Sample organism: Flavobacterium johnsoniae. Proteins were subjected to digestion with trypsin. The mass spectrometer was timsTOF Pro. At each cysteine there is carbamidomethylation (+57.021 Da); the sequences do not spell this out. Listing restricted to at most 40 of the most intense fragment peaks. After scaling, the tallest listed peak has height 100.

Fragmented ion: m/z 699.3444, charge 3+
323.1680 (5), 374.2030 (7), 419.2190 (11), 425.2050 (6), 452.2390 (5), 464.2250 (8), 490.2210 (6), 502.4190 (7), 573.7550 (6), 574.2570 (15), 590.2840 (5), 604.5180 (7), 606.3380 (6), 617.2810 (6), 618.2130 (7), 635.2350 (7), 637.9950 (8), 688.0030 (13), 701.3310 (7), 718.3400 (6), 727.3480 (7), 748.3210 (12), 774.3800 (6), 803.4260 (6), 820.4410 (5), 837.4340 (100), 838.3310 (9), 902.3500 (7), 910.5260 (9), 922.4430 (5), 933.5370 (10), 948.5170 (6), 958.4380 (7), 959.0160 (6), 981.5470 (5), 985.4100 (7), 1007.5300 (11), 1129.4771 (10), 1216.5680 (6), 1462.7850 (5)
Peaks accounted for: [(419.2190, "y7++"), (590.2840, "internal PLYTD"), (635.2350, "b6"), (748.3210, "b7"), (837.4340, "y7"), (1007.5300, "y9"), (1129.4771, "b12-NH3")]
Call: TESGEMIVGANGLPLYTDTK
Assignment confidence: 0.60
Other possibilities: something else (0.40)
Precursor neutral mass: 2095.011 Da